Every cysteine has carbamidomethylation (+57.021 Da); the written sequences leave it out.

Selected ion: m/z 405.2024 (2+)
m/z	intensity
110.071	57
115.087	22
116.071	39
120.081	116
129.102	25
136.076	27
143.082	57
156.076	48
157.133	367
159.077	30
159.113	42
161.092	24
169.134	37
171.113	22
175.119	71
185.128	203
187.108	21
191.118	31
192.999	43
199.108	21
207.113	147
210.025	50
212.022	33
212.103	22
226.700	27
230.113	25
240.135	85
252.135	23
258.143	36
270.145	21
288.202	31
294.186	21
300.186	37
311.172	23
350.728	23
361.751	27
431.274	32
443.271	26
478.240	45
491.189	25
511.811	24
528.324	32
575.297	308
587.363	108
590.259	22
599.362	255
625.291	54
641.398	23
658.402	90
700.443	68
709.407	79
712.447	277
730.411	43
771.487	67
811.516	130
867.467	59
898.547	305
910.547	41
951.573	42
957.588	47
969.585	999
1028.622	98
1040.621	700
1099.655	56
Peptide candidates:
- SFPTMAR [0.85]
Modifications: none
Chemical formula: C35H56N10O10S
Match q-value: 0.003
Source protein: Protein virilizer homolog (VIRMA, Q69YN4)
Location: 652-658
Taxon: Homo sapiens
Ions assigned: y5 at 575.297 | a2 at 207.113 | imm. F at 120.081 | y1 at 175.119 | y4 at 478.240

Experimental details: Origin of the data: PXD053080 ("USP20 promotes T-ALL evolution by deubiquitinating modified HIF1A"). The specimen is from Homo sapiens. The protease used was trypsin. Run on Orbitrap Exploris 480. These are deconvoluted peaks, so an ion of higher charge, the precursor included, can appear at its 1+ m/z.